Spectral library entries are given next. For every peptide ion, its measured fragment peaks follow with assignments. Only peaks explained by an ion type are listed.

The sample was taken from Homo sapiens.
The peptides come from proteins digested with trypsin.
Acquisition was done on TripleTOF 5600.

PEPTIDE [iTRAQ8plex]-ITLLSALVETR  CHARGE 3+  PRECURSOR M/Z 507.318
158.094[0.13] [y1-NH3];
175.121[0.43] [y1];
229.121[0.17] [internal-VE];
259.142[0.13] [y2-NH3];
276.169[0.57] [y2];
305.215[0.43] [intact tag];
390.304[0.17] [a1];
405.211[0.26] [y3];
418.297[0.93] [b1];
501.322[0.80] [precursor-H2O 3+];
504.277[0.76] [y4];
604.434[0.13] [a3];
614.417[0.35] [b3-H2O];
617.362[0.30] [y5];
632.435[1.00] [b3];
688.398[0.17] [y6];
775.450[0.39] [y7];
814.543[0.22] [b5-H2O];
832.549[0.09] [b5];
1016.675[0.09] [b7]
Confidence: 0.99

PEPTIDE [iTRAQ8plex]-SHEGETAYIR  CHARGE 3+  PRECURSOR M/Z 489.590
102.056[0.09] [immonium E];
110.072[1.00] [immonium H];
136.077[0.14] [immonium Y];
175.119[0.24] [y1];
265.154[0.08] [b2 2+];
392.242[0.20] [b1];
433.259[0.11] [y3-H2O];
522.306[0.08] [y4];
529.306[0.07] [b2];
623.360[0.13] [y5];
752.393[0.06] [y6];
809.410[0.18] [y7];
938.467[0.10] [y8]
Confidence: 0.99

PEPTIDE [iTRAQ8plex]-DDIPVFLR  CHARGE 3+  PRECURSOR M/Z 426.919
169.134[0.24] [internal-PV-CO];
175.119[0.29] [y1];
197.130[0.21] [internal-PV];
271.174[0.12] [y2-NH3];
418.243[0.12] [y3-NH3];
420.239[0.38] [b1];
435.271[0.28] [y3];
534.337[0.26] [y4];
535.263[1.00] [b2];
631.392[0.54] [y5];
648.348[0.09] [b3]
Confidence: 0.99

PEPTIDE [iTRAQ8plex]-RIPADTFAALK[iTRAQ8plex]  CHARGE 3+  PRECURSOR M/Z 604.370
305.213[0.20] [intact tag];
451.315[1.00] [y1];
544.816[0.08] [b7-NH3 2+];
557.373[0.18] [b2-NH3];
564.398[0.25] [y2];
624.361[0.14] [b9 2+];
635.434[0.27] [y3];
675.910[0.06] [y10 2+];
706.475[0.08] [y4];
840.499[0.08] [b5-NH3];
857.518[0.39] [b5];
940.556[0.10] [b6-H2O];
954.580[0.06] [y6];
958.560[0.09] [b6];
1105.624[0.20] [b7];
1176.653[0.34] [b8]
Confidence: 0.99

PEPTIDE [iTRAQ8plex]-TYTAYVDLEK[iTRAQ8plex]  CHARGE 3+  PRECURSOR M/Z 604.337
136.077[1.00] [immonium Y];
406.263[0.14] [b1];
451.314[0.82] [y1];
541.334[0.06] [a2];
562.351[0.11] [y2-H2O];
569.318[0.07] [b2];
580.357[0.33] [y2];
652.369[0.19] [b3-H2O];
670.372[0.16] [b3];
693.435[0.09] [y3];
723.390[0.12] [b4-H2O];
741.405[0.31] [b4];
808.469[0.13] [y4];
904.464[0.26] [b5];
1118.579[0.12] [b7]
Confidence: 0.99